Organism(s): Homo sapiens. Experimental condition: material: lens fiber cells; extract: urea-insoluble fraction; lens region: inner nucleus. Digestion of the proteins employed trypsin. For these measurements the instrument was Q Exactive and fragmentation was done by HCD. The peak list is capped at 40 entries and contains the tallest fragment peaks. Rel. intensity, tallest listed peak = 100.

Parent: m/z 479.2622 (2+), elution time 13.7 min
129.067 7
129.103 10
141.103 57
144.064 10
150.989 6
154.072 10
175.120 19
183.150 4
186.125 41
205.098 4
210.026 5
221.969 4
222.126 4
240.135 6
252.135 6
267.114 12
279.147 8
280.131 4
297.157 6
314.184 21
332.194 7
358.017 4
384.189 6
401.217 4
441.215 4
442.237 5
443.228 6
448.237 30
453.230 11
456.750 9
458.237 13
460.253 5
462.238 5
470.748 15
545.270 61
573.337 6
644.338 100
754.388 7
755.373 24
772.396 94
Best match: [+57.0215]-KQVSGPER, likely; or K[+57.0215]QVSGPER, unlikely
The site of the modification is ambiguous.
Source protein: Alpha-crystallin B chain (CRYAB, P02511); Protein positions: 150-157; Precursor neutral mass: 956.510 Da
Labelled peaks (top candidate):
m/z 644.34: y6+
m/z 772.40: y7+
m/z 545.27: y5+
m/z 186.13: b1+
m/z 755.37: y7-NH3+
m/z 314.18: b2+
m/z 175.12: y1+
m/z 470.75: precursor-NH3++
m/z 458.24: y4+
m/z 754.39: y7-H2O+
m/z 384.19: y3-NH3+
m/z 297.16: b2-NH3+
m/z 401.22: y3+
m/z 441.22: y4-NH3+